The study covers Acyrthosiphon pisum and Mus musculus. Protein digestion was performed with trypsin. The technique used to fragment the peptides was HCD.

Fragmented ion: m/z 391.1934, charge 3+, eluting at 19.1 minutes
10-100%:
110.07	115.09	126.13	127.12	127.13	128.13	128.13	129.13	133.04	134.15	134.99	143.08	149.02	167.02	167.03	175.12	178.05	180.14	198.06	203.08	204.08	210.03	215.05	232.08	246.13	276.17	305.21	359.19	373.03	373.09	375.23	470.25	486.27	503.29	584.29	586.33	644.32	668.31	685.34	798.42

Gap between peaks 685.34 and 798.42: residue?
Here the gap is 113.08, a match for leucine or isoleucine (L/I) with its residue mass of 113.08.

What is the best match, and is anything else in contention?
AAAC[Carbamidomethyl]LTNGHTR [0.99]

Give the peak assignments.
175.12: y1 +R
276.17: y2 +T
470.25: y4 +GH
584.29: y5 +N
685.34: y6 +T
798.42: y7 +L
143.08: b2 +AA
668.31: y6-NH3
115.09: a2
110.07: imm(H)
133.04: imm(C(cam))

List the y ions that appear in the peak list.
y1, y2, y4, y5, y6 and y7.

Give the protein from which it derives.
Ceramide synthase 4 (Cers4, Q9D6J1, Mus musculus), residues 381 to 391.

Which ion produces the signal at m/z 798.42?
For m/z 798.42, the assignment is y7: the last 7 residues (LTNGHTR), charge 1+.

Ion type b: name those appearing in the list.
b2.